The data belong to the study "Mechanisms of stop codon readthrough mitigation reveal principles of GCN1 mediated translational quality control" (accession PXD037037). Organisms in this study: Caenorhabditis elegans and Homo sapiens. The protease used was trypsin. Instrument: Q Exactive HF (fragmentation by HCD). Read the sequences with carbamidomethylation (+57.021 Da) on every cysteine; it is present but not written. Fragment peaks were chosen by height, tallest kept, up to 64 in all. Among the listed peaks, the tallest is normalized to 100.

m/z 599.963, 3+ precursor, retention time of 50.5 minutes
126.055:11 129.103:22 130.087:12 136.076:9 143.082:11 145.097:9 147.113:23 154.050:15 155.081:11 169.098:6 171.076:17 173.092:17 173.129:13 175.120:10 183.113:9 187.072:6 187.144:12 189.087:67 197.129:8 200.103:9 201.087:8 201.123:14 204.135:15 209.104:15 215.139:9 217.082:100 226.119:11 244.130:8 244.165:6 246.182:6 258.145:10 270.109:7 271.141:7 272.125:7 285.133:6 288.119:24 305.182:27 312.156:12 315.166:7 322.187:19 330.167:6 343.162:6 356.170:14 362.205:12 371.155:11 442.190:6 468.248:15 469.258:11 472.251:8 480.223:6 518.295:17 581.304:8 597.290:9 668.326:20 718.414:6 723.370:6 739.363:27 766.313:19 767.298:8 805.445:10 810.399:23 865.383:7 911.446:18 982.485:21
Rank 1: AN[+0.9840]GHVNGDVQSSIGVSQK (confidence 0.95)
PTMs: deamidation on N2 | Molecular formula: C73H120N24O29 | Explained intensity: 19% | Bonds covered: 9 of 17 | Protein: KH domain-containing protein akap-1 (akap-1, Q09285) | Location: 167-184 | Observed mass: 1796.867 Da | Stretches of unproven order: A1-N2, G3-V5, N6-D8, S12-I13, G14-V15, S16-Q17
Peak assignments:
m/z 129.103: y1-18
m/z 130.087: y1-17
m/z 147.113: y1
m/z 173.092: y3-17^2
m/z 187.072: b2
m/z 258.145: y2-17
m/z 362.205: y3
m/z 480.223: b5
m/z 518.295: y5
m/z 718.414: y7
m/z 766.313: b8
m/z 805.445: y8
m/z 865.383: b9